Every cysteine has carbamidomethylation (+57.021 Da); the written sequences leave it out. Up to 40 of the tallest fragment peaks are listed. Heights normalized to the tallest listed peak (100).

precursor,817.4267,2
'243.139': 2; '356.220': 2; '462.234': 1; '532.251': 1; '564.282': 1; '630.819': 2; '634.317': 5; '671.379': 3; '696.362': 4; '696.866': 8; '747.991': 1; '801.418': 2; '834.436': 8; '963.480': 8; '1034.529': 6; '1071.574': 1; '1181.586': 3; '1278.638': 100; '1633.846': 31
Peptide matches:
  ELLPFAESLATTGER - 0.99
PTMs: none
Backbone bonds with an ion: 8 of 14
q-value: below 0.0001
Neutral mass: 1632.839 Da
Order not shown by the fragments: E1-L2, F5-A6, S8-L9, T12-R15
Identified fragments: 356.220 b3, 462.234 y4, 630.819 y12-H2O²⁺, 634.317 y6, 671.379 b6, 696.362 y13²⁺, 834.436 y8, 963.480 y9, 1071.574 b10, 1181.586 y11, 1278.638 y12, 1633.846 p

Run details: Taxonomy: Phytophthora nicotianae. Peptides were produced with trypsin as the protease. The mass spectrometer was timsTOF Pro.